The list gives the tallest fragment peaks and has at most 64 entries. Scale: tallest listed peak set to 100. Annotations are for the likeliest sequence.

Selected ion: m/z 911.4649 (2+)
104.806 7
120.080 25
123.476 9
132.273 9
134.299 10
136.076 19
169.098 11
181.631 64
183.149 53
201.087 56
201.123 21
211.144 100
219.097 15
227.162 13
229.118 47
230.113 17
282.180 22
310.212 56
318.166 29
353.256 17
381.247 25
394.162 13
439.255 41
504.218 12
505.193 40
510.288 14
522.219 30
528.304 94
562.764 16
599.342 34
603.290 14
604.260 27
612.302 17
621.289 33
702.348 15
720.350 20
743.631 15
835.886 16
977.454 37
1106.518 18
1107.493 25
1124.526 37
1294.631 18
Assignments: [(120.08, "immonium F"), (136.08, "immonium Y"), (169.10, "internal-AP"), (183.15, "internal-PL-28"), (201.09, "y2-18"), (201.12, "internal-EV-28"), (211.14, "internal-PL"), (219.10, "y2"), (229.12, "internal-EV"), (230.11, "b2"), (282.18, "internal-APL"), (310.21, "internal-PLV"), (318.17, "y3"), (381.25, "internal-VAPL"), (394.16, "internal-TYE"), (439.26, "internal-PLVE"), (505.19, "b4-17"), (510.29, "y5-18"), (522.22, "b4"), (528.30, "y5"), (599.34, "y6"), (604.26, "b5-17"), (621.29, "b5"), (702.35, "b6-18"), (720.35, "b6"), (977.45, "b8"), (1106.52, "b9-18"), (1107.49, "b9-17"), (1124.53, "b9"), (1294.63, "b11")]
Sequences that fit:
1. QTYEVVEQFVAPLVEA (prob. 99%)
Elemental formula: C84H128N18O27; Error: -2.4 ppm; Matched intensity: 82%; Cleavages seen: 10 of 15; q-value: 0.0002; Protein: DEAD-box ATP-dependent RNA helicase 35 (RH35, Q9LU46); Position in protein: 237-252; Termini: one end was not made by the enzyme; Stretches of unproven order: Q1-T2, Y3-E4, E7-Q8, P12-L13, E15-A16

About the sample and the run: Sample origin: Arabidopsis thaliana. Experimental condition: genotype: DCS2 overexpression (YFP tag); treatment: immunoprecipitation bait DCS2 (YFP tag). Cleavage enzyme: trypsin. For these measurements the instrument was Orbitrap Fusion and fragmentation was done by HCD.